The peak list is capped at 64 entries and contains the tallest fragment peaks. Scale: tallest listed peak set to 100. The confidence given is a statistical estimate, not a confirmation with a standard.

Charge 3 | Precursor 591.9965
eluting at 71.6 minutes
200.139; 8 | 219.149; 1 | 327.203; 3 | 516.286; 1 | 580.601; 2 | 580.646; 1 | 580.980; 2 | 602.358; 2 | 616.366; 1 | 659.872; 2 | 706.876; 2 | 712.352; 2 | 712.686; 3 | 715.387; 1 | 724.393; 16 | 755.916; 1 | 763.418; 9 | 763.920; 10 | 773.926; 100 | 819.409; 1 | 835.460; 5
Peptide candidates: {"NIVEDIKFAQEIINK": "good, 90%"}
Mods: none
Elemental formula: C80H132N20O25
Precursor mass error: +0.2 ppm
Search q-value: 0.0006
Measured neutral mass: 1772.968 Da
Matched peaks: 616.366 [y5], 602.358 [y10++], 659.872 [y11++], 724.393 [y12++], 773.926 [y13++], 516.286 [y13+++], 327.203 [b3], 715.387 [y12-H2O++], 200.139 [a2]

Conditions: Source organism: Salmonella enterica subsp. enterica serovar Typhimurium str. LT2. Sample details: strain: LT2; treatment: DSSO cross-linker. enzyme=trypsin. Setup: Orbitrap Fusion Lumos, CID.